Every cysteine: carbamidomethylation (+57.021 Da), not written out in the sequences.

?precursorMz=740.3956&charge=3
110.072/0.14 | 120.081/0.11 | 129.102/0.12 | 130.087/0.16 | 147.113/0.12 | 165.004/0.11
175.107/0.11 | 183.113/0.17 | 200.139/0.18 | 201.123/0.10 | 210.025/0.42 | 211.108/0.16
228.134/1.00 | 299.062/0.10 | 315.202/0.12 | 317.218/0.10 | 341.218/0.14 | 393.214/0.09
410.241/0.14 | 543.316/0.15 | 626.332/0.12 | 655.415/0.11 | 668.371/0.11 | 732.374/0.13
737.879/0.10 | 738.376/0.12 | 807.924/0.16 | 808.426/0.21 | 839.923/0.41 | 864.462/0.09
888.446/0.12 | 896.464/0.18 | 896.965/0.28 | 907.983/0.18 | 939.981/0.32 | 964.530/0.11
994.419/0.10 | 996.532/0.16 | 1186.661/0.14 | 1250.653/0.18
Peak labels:
m/z 110.072: imm H
m/z 120.081: imm F
m/z 129.102: y1-H2O
m/z 130.087: y1-NH3
m/z 147.113: y1
m/z 183.113: internal LS-H2O
m/z 200.139: a2
m/z 201.123: internal LS
m/z 211.108: b2-NH3
m/z 228.134: b2
m/z 317.218: y3
m/z 341.218: b3
m/z 410.241: b4-H2O
m/z 543.316: y5
m/z 737.879: y13++
m/z 738.376: y13++ isotope
m/z 807.924: y15-CH4SO++
m/z 808.426: y15-CH4SO++ isotope
m/z 839.923: y15++
m/z 864.462: y16-CH4SO++
m/z 896.464: y16++
m/z 896.965: y16++ isotope
m/z 907.983: y17-CH4SO++
m/z 939.981: y17++
m/z 964.530: y18-CH4SO++
m/z 996.532: y18++
m/z 1186.661: y11-CH4SO
m/z 1250.653: y11
Shortlist:
1. LNLSLGFSHPVVHQM[+15.9949]PEGIK | highly likely, 90%
Modified residues: oxidation on M15
Molecular formula: C100H159N27O28S
Error: +3.7 ppm
Bonds covered: 9 of 19
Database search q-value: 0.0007
Protein: Large ribosomal subunit protein uL6 (rplF, Q2SU42)
Organism: Burkholderia thailandensis
Residues the ladder does not order: L1-N2, G6-F7, S8-H9, P10-M15, P16-E17, G18-I19

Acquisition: The study's record names Homo sapiens and Burkholderia thailandensis. The study applies BONCAT labelling (azidonorleucine incorporated through an engineered methionyl-tRNA synthetase, then biotin click chemistry and streptavidin enrichment) to Burkholderia thailandensis. It profiles the bacterial proteome during infection of A549 human lung epithelial cells and compares it with bacterial monoculture in LB. Input lysates and enriched eluates were analysed, with three biological replicates per condition for the quantitative comparison. Recorded for this sample: extract: total lysate (input); fraction: gel band 9. The sample was digested using trypsin. The measurements were made on Q Exactive.